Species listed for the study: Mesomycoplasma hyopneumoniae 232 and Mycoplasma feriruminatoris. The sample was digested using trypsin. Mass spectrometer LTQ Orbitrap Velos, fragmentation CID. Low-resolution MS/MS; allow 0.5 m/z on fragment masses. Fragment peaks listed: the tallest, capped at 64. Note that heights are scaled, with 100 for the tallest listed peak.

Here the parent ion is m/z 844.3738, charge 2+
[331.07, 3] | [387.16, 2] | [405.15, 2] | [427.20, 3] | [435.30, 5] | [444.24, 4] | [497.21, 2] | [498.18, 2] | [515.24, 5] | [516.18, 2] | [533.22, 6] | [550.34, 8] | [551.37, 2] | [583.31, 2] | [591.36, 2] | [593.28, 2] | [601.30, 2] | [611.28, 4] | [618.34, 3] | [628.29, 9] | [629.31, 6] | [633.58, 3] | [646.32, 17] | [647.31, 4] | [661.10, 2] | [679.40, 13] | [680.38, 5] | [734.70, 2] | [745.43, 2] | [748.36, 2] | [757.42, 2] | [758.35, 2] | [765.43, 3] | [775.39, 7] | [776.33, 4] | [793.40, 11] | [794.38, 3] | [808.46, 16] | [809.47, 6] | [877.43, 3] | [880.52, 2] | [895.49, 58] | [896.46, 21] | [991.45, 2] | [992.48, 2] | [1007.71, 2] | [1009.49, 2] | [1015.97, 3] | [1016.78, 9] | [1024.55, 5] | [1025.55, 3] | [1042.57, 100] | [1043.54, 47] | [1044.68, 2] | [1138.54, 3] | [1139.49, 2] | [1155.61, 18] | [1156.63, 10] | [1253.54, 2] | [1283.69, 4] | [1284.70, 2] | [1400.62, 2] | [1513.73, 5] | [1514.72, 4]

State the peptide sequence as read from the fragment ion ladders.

The precursor appears at m/z 844.3738 with charge 2+; its neutral mass is 1686.733 Da.

y series | from C-terminus | start H2O + H+ (19.018):
y(n) 435.30: +416.28 = a stretch that the mass alone does not identify
y(n) 550.34: +115.04 = D
y(n) 679.40: +129.06 = E
y(n) 808.46: +129.06 = E
y(n) 895.49: +87.03 = S
y(n) 1042.57: +147.08 = F
y(n) 1155.61: +113.04 = L/I
y(n) 1283.69: +128.08 = K/Q
What remains between the final y ion and the whole peptide (MH+)? 404.05 = a stretch that the mass alone does not identify

b ladder, starting at 1.007 for a proton, read from the N-terminus:
b(n) 405.15: +404.14 = a stretch that the mass alone does not identify
b(n) 533.22: +128.07 = K/Q
b(n) 646.32: +113.10 = L/I
b(n) 793.40: +147.08 = F
b(n) 880.52: +87.12 = S
b(n) 1009.49: +128.97 = E
b(n) 1138.54: +129.05 = E
b(n) 1253.54: +115.00 = D
b(n) 1400.62: +147.08 = F
b(n) 1513.73: +113.11 = L/I
The gap from the last b ion to the whole peptide (MH+, less water) is 156.00, which corresponds to R

What the steps support is [404.14 Da](K/Q)LFSEEDFLR; they leave the rest open. L = Leu or Ile.

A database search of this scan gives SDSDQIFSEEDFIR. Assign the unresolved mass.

SDSD accounts for the 404.14 gap (calc. 404.118).
Whole peptide: calculated 1686.737 Da, measured 1686.733.

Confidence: 99%
Annotation: 387.16 b4-H2O, 405.15 b4, 435.30 y3, 515.24 b5-H2O, 533.22 b5, 550.34 y4, 551.37 y4+i, 618.34 a6, 628.29 b6-H2O, 646.32 b6, 647.31 b6+i, 679.40 y5, 680.38 y5+i, 765.43 a7, 775.39 b7-H2O, 793.40 b7, 794.38 b7+i, 808.46 y6, 809.47 y6+i, 877.43 y7-H2O, 880.52 b8, 895.49 y7, 896.46 y7+i, 991.45 b9-H2O, 1009.49 b9, 1024.55 y8-H2O, 1042.57 y8, 1043.54 y8+i, 1138.54 b10, 1139.49 b10+i, 1155.61 y9, 1156.63 y9+i, 1253.54 b11, 1283.69 y10, 1284.70 y10+i, 1400.62 b12, 1513.73 b13, 1514.72 b13+i